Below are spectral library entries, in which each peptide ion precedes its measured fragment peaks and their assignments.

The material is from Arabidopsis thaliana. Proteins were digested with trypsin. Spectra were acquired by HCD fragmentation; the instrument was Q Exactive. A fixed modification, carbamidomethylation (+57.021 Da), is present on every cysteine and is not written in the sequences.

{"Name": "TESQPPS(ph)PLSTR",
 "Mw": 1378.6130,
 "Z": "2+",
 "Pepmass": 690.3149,
 "peaks": [[147.11,2],[152.06,10],[168.07,2],[175.12,3,"y1"],[181.06,3],[185.09,2],[198.09,3,"internal-SQ-H2O"],[203.10,23,"a2"],[216.10,13,"internal-SQ"],[226.24,8],[226.26,7],[231.10,48,"b2"],[264.13,2],[272.17,2],[276.17,4,"y2"],[298.14,2],[300.12,5,"b3-H2O"],[312.05,4],[317.15,9],[318.13,8,"b3"],[327.13,2],[330.06,3],[335.16,9],[355.12,3],[362.11,3,"internal-PPS(ph)"],[363.20,6,"y3"],[373.14,2],[400.18,3],[410.17,2],[418.19,3,"a4"],[418.73,8,"y8-H3PO4++"],[419.20,3,"y7++"],[428.18,18,"b4-H2O"],[446.19,15,"b4"],[458.72,2,"y8-H2O++"],[467.72,81,"y8++"],[474.25,4],[522.75,5,"y9-H2O++"],[543.24,3,"b5"],[548.74,2],[573.34,17,"y5"],[575.27,5,"y10++"],[591.82,2],[631.80,3],[640.81,6],[641.33,5,"prec-H3PO4++"],[642.36,6,"y6-H3PO4"],[681.30,3,"prec-H2O++"],[701.07,3],[701.41,2],[722.32,2,"y6-H2O"],[739.41,12,"y7-H3PO4"],[740.33,8,"y6"],[806.45,11],[836.46,28,"y8-H3PO4"],[837.38,9,"y7"],[854.47,2],[916.43,2,"y8-H2O"],[918.36,2],[934.44,100,"y8"],[1045.47,2,"y9-NH3"],[1051.55,5,"y10-H3PO4"],[1065.40,4],[1149.53,9,"y10"]]}
Chance of being right: 0.99

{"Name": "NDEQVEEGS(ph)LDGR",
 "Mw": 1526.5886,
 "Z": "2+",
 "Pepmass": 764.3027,
 "peaks": [[152.06,11],[184.07,8],[202.08,13,"a2"],[213.05,7,"b2-NH3"],[226.24,11],[226.26,14],[228.13,6,"internal-QV"],[230.08,77,"b2"],[232.14,48,"y2"],[240.10,13,"internal-EQ-H2O"],[245.08,11,"internal-DE"],[258.11,20,"internal-EQ"],[324.08,6],[339.17,7,"internal-EQV-H2O"],[341.11,12,"b3-H2O"],[342.09,13,"b3-NH3"],[347.17,22,"y3"],[357.18,8,"internal-EQV"],[359.12,74,"b3"],[373.14,11,"internal-DEQ"],[376.15,19],[383.12,10],[460.25,12,"y4"],[469.17,10,"b4-H2O"],[470.15,16,"b4-NH3"],[487.18,75,"b4"],[529.27,5,"y5-H3PO4"],[541.22,6],[558.25,7,"a5"],[568.24,7,"b5-H2O"],[569.22,17,"b5-NH3"],[586.25,43,"b5"],[586.30,57,"y6-H3PO4"],[591.77,6],[602.28,8],[627.25,8,"y5"],[649.77,7,"y11++"],[684.27,28,"y6"],[697.33,10],[698.26,6,"b6-NH3"],[706.31,7],[706.80,7],[715.34,51,"y7-H3PO4"],[715.81,18],[716.35,12],[755.29,7,"prec-H2O++"],[755.79,13,"prec-NH3++"],[795.30,22,"y7-H2O"],[813.31,28,"y7"],[826.37,27],[844.38,100,"y8-H3PO4"],[906.34,5],[924.35,47,"y8-H2O"],[942.36,82,"y8"],[943.45,66,"y9-H3PO4"],[1041.42,66,"y9"],[1053.50,7],[1054.48,17],[1071.51,25,"y10-H3PO4"],[1152.46,29,"y10-NH3"],[1169.48,10,"y10"],[1200.55,11,"y11-H3PO4"],[1280.52,6,"y11-H2O"],[1298.52,8,"y11"]]}
Chance of being right: 0.99

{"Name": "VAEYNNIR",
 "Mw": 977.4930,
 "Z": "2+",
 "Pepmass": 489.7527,
 "peaks": [[110.07,2],[120.08,7],[129.10,10],[136.08,7,"immonium Y"],[143.12,55,"a2"],[147.11,2],[155.08,2],[171.11,76,"b2"],[173.09,9,"internal-AE-CO"],[175.12,18,"y1"],[181.10,4],[187.11,2],[199.11,12],[200.14,2],[201.09,11,"internal-AE"],[226.25,11],[247.11,4],[265.12,3],[272.16,2,"a3"],[275.10,2],[288.20,5,"y2"],[290.15,4],[298.67,3],[300.16,12,"b3"],[340.18,3,"y5++"],[344.16,2],[378.67,5],[385.22,2,"y3-NH3"],[387.18,4],[395.69,2,"y6-H2O++"],[402.24,7,"y3"],[404.70,3,"y6++"],[435.22,2],[440.22,2,"y7++"],[456.89,3],[457.22,3],[464.47,2],[465.98,2],[476.22,6],[477.54,1],[480.75,5,"prec-H2O++"],[499.29,3],[516.29,25,"y4"],[522.27,2],[577.27,3],[584.79,2],[585.29,2],[596.34,2],[617.34,10],[674.29,3],[679.28,2],[679.35,60,"y5"],[679.43,2],[691.31,4],[780.40,25],[790.39,6,"y6-H2O"],[791.38,5],[808.39,100,"y6"],[861.42,3,"y7-H2O"],[862.41,2,"y7-NH3"],[863.43,2],[879.43,64,"y7"],[881.45,24],[891.43,3]]}
Chance of being right: 0.99